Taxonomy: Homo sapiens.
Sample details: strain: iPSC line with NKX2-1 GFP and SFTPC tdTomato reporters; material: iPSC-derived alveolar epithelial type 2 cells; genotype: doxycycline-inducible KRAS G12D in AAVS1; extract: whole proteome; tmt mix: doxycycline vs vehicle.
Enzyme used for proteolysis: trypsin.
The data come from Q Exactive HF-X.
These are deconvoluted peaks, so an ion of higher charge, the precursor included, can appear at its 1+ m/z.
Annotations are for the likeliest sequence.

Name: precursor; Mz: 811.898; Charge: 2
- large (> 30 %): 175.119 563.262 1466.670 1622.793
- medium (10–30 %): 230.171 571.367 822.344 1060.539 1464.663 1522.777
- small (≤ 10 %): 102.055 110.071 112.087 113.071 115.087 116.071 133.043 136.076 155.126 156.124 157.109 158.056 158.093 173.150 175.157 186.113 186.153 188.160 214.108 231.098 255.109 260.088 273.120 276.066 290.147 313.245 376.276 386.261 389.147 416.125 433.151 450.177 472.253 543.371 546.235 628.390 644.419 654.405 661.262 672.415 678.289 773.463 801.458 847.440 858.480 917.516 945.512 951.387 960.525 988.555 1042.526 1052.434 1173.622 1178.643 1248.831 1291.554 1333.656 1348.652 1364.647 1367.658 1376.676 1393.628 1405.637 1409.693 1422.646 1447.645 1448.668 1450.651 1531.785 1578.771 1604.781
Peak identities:
  175.119 y_1
  290.147 y_2
  450.177 y_3
  563.262 y_4
  678.289 y_5
  822.344 y_7
  951.387 y_8
  1052.434 y_9
  571.367 b_2
  672.415 b_3
  801.458 b_4
  858.480 b_5
  945.512 b_6
  1060.539 b_7
  1173.622 b_8
  1333.656 b_9
  157.109 y_1-H2O
  158.093 y_1-NH3
  273.120 y_2-NH3
  433.151 y_3-NH3
  546.235 y_4-NH3
  661.262 y_5-NH3
  654.405 b_3-H2O
  1042.526 b_7-H2O
  543.371 a_2
  644.419 a_3
  773.463 a_4
  917.516 a_6
  1622.793 precursor
  231.098 TE internal
  260.088 GSD internal
  276.066 C[Carbamidomethyl]D internal
  389.147 DLC[Carbamidomethyl] internal
  102.055 imm E
  112.087 imm R-NH3
  133.043 imm C(cam)
  230.171 whole tag
ID: [TMT6plex]-LK[Succinyl]TEGSDLC[Carbamidomethyl]DR - 90%
Molecular formula: C63[13C]4H112N17[15N]O26S | Calculated mass: 1621.7820 Da | Bond coverage: 9 of 10 | Protein match: Dolichyl-diphosphooligosaccharide--protein glycosyltransferase subunit 1 (RPN1, P04843) | Precursor neutral mass: 1621.781 Da